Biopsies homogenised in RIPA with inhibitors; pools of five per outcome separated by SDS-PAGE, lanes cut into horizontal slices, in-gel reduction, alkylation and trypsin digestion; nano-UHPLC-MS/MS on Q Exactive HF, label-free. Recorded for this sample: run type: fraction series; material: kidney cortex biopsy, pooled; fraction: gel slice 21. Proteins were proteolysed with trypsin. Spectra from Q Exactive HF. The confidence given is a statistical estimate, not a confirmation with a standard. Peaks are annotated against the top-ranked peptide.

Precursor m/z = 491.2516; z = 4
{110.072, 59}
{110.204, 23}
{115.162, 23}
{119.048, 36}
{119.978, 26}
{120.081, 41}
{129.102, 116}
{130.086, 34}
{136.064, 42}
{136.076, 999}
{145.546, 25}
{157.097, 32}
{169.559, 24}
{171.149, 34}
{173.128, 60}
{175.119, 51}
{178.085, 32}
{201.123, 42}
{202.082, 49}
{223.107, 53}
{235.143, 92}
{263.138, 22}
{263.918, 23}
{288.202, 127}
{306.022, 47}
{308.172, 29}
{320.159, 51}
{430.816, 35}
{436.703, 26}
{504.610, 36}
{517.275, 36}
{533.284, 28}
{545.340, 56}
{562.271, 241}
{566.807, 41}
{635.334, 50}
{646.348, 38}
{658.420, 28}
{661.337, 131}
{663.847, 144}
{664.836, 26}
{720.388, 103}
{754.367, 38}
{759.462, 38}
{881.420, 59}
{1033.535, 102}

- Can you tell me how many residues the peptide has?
  A total of 17 residues.

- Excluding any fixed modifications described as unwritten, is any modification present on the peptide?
  Yes, specifically carbamidomethylation on C11.

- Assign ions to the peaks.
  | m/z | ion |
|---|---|
| 110.07 | imm(H) |
| 136.08 | imm(Y) |
| 175.12 | y(1)+ |
| 202.08 | internal-SN |
| 223.11 | a(2)+ |
| 288.20 | y(2)+ |
| 308.17 | internal-LGH |
| 517.28 | y(8)++ |
| 533.28 | y(14)+++ |
| 545.34 | y(4)+ |
| 566.81 | y(9)++ |
| 635.33 | y(10)++ |
| 658.42 | y(5)+ |
| 663.85 | y(11)++ |
| 720.39 | y(12)++ |
| 759.46 | y(6)+ |
| 1033.54 | y(8)+ |

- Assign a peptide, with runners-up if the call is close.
  YSNSALGHVNC[Carbamidomethyl]TIKELR
Posterior probability: 0.99
Runners-up: nothing close

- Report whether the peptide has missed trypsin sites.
  1 found, after K14.